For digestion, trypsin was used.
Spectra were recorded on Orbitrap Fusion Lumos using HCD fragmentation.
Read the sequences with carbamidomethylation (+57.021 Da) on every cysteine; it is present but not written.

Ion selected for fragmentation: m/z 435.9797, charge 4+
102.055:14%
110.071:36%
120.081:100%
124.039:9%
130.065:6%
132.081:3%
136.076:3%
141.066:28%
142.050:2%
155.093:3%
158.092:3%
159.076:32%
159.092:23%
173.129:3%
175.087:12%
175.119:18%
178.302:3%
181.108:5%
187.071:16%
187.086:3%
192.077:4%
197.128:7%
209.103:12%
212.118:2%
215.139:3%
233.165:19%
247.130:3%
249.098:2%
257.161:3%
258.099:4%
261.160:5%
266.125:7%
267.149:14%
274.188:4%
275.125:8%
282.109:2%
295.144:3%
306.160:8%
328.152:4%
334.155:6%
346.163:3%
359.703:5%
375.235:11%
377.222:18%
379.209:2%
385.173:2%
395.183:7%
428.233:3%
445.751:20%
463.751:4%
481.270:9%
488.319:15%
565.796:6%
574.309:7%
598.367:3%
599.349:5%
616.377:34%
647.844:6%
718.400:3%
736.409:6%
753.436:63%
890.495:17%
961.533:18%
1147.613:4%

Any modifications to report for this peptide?
The answer is no.

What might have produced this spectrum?
GELFFWAHHQLTVR (0.99)

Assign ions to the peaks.
175.12 -> y1 | 274.19 -> y2 | 375.24 -> y3 | 488.32 -> y4 | 616.38 -> y5 | 753.44 -> y6 | 377.22 -> y6++ | 890.50 -> y7 | 445.75 -> y7++ | 961.53 -> y8 | 481.27 -> y8++ | 1147.61 -> y9 | 574.31 -> y9++ | 647.84 -> y10++ | 187.07 -> b2 | 158.09 -> y1-NH3 | 257.16 -> y2-NH3 | 598.37 -> y5-H2O | 599.35 -> y5-NH3 | 736.41 -> y6-NH3 | 565.80 -> y9-NH3++ | 159.08 -> a2 | 181.11 -> int. AH-CO | 197.13 -> int. LT-H2O | 209.10 -> int. AH | 215.14 -> int. LT | 233.17 -> int. LF-CO | 247.13 -> int. HH-CO | 261.16 -> int. LF | 266.13 -> int. HQ | 267.15 -> int. FF-CO | 275.13 -> int. HH | 295.14 -> int. FF | 306.16 -> int. FW-CO | 334.16 -> int. FW | 346.16 -> int. AHH | 379.21 -> int. HQL | 395.18 -> int. WAH | 102.06 -> E immonium | 110.07 -> H immonium | 120.08 -> F immonium | 159.09 -> W immonium

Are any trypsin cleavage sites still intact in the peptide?
No, none.

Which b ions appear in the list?
b2.

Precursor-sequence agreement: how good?
Compared with the calculated m/z (435.9797), the error amounts to 0.0 ppm.

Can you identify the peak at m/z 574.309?
m/z 574.309 = y9++; the last 9 residues (WAHHQLTVR), charge 2+.